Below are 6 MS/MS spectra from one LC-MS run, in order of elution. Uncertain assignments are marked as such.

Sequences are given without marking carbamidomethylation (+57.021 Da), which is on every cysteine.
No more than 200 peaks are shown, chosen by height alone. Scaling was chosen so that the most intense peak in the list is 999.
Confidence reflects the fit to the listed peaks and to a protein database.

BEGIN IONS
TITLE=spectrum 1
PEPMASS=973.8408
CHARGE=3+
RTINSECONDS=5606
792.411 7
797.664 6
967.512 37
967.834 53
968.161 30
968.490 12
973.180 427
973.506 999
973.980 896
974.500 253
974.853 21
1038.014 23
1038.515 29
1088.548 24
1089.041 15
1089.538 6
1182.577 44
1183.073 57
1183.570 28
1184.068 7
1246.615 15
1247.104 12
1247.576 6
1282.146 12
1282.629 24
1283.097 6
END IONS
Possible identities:
1. KLLAQGMTGPEAHPLSRPSQVEGEAASR as its M+2 isotope [60%]
2. something unlisted [40%]
Peak annotations:
| m/z | ion |
|---|---|
| 792.411 | y15 2+ |
| 1038.014 | y20 2+ |
| 1088.548 | y21 2+ |
| 1182.577 | y23 2+ |
| 1246.615 | y24 2+ |
| 1282.146 | y25 2+ |
| 967.512 | parent-NH3 3+ |
| 973.180 | parent 3+ |
| 973.506 | parent 3+ isotope |
| 1038.515 | y20 2+ isotope |
| 1089.041 | y21 2+ isotope |
| 1089.538 | y21 2+ 2nd isotope |
| 1183.073 | y23 2+ isotope |
| 1183.570 | y23 2+ 2nd isotope |
| 1184.068 | y23 2+ 3rd isotope |

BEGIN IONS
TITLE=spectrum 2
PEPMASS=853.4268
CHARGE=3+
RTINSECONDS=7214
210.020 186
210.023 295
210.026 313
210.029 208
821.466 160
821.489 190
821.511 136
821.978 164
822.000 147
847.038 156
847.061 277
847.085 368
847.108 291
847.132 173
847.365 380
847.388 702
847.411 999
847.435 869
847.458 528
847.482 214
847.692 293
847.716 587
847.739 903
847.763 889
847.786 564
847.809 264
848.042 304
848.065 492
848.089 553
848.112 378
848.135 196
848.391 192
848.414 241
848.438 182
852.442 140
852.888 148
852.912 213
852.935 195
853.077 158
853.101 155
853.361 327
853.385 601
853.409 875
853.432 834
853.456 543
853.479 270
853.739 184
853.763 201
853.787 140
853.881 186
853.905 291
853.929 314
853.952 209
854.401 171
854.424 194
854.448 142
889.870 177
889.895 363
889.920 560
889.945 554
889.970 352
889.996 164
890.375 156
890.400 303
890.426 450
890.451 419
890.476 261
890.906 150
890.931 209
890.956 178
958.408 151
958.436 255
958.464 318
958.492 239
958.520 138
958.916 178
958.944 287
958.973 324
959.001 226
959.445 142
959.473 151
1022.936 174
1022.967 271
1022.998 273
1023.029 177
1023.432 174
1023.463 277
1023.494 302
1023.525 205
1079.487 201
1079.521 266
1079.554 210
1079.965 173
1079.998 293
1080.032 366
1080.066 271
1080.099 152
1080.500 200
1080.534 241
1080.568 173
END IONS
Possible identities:
1. QSAILEHPVFNRYHSETELMR as its M+1 isotope [60%]
2. something unlisted [40%]
Peak annotations:
| m/z | ion |
|---|---|
| 889.945 | y14 2+ |
| 958.464 | y15 2+ |
| 1022.998 | y16 2+ |
| 1079.521 | y17 2+ |
| 847.388 | y7-H2O |
| 958.492 | b9-NH3 |
| 847.085 | parent-H2O 3+ |
| 847.411 | parent-NH3 3+ |

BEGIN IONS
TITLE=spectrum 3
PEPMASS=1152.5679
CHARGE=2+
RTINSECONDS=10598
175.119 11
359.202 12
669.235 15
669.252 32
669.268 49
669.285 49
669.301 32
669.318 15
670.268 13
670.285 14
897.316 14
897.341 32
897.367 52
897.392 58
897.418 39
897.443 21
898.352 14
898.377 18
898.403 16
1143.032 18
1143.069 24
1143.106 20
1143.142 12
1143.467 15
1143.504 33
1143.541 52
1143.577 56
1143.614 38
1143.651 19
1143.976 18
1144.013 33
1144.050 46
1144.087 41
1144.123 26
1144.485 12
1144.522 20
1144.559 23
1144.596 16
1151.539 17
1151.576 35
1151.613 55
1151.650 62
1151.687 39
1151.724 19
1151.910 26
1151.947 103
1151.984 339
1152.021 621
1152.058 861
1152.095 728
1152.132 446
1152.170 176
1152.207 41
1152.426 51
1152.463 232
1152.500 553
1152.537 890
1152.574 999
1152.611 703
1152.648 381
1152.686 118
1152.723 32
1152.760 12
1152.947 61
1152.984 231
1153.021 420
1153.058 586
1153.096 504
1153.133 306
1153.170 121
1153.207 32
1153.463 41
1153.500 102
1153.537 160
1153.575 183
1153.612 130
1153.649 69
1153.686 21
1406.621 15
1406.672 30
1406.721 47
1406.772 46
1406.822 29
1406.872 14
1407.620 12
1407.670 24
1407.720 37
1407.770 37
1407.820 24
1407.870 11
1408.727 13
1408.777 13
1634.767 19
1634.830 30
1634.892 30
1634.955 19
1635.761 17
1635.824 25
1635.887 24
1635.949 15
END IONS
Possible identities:
1. MREHDIDMLTLGQYLQPSR as its M+1 isotope [60%]
2. something unlisted [40%]
Peak annotations:
| m/z | ion |
|---|---|
| 175.119 | y1 |
| 359.202 | y3 |
| 1406.721 | y12 |
| 1634.830 | y14 |
| 669.285 | b5 |
| 897.392 | b7 |
| 669.318 | b11-H2O 2+ |
| 1143.069 | parent-H2O 2+ |
| 1143.541 | parent-NH3 2+ |
| 1152.058 | parent 2+ |

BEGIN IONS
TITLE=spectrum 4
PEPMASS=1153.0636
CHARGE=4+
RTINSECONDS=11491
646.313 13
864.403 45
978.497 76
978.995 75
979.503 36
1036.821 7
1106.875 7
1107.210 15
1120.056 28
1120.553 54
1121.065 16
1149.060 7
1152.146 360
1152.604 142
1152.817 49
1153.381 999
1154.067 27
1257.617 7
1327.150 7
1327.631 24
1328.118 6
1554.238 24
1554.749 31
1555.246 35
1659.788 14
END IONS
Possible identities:
1. VIEHFDVHWQPLPDYNLEHPADPFRPYGTTPGHALEWAR as its M+1 isotope [55%]
2. something unlisted [45%]
Peak annotations:
| m/z | ion |
|---|---|
| 978.497 | y17 2+ |
| 1120.056 | y20 2+ |
| 1554.238 | y27 2+ |
| 646.313 | b10 2+ |
| 1120.553 | y10-NH3 |
| 1152.817 | parent 4+ |
| 978.995 | y17 2+ isotope |
| 979.503 | y17 2+ 2nd isotope |
| 1554.749 | y27 2+ isotope |
| 1555.246 | y27 2+ 2nd isotope |

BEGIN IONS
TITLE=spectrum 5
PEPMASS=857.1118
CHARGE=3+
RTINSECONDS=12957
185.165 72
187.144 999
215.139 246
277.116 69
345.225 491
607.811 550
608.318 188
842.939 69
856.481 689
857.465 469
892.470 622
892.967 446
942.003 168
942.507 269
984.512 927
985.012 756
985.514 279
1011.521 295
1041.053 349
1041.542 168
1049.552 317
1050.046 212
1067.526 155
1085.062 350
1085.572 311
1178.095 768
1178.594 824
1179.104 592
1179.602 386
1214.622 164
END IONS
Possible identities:
1. TLGEASQVVDLLAENGLARGDN[Deamidated]GLR [75%]
2. TLGEASQVVDLLAEN[Deamidated]GLARGDNGLR [10%]
3. something unlisted [15%]
Peak annotations for the first candidate:
| m/z | ion |
|---|---|
| 345.225 | y3 |
| 842.939 | y16 2+ |
| 892.470 | y17 2+ |
| 942.003 | y18 2+ |
| 1049.552 | y20 2+ |
| 1085.062 | y21 2+ |
| 1178.095 | y23 2+ |
| 215.139 | b2 |
| 1011.521 | y10-H2O |
| 1041.053 | y20-NH3 2+ |
| 187.144 | a2 |
| 892.967 | y17 2+ isotope |
| 942.507 | y18 2+ isotope |
| 1050.046 | y20 2+ isotope |
| 1085.572 | y21 2+ isotope |
| 1178.594 | y23 2+ isotope |
| 1179.104 | y23 2+ 2nd isotope |
| 1179.602 | y23 2+ 3rd isotope |

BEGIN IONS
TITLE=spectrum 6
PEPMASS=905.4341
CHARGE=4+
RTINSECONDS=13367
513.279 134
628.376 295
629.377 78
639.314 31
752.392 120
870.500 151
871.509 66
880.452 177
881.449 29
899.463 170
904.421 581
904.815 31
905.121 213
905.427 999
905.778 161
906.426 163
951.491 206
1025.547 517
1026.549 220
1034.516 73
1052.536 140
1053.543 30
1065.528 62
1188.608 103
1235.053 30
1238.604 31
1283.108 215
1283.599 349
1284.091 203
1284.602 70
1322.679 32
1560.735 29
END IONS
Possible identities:
1. TASHLEIGAATPLTDCYAALNEEYPDFGALLHR as its M+2 isotope [75%]
2. TASHLEIGAATPLTDCYAALN[Deamidated]EEYPDFGALLHR as its M+1 isotope [10%]
Peak annotations for the first candidate:
| m/z | ion |
|---|---|
| 1025.547 | y9 |
| 513.279 | y9 2+ |
| 1188.608 | y10 |
| 1560.735 | y13 |
| 1283.108 | y22 2+ |
| 639.314 | b6 |
| 752.392 | b7 |
| 880.452 | b9 |
| 951.491 | b10 |
| 1052.536 | b11 |
| 1034.516 | b11-H2O |
| 881.449 | b9 isotope |
| 1026.549 | y9 isotope |
| 1053.543 | b11 isotope |
| 1283.599 | y22 2+ isotope |
| 1284.091 | y22 2+ 2nd isotope |
| 1284.602 | y22 2+ 3rd isotope |

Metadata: This one is from Pseudomonas putida KT2440. Experimental condition: strain: PaW85 (KT2440 isogenic); material: whole cells; genotype: wild type; medium: M9 glucose + casamino acids; time: mid-log phase. The peptides come from proteins digested with trypsin. Measured on LTQ Orbitrap XL.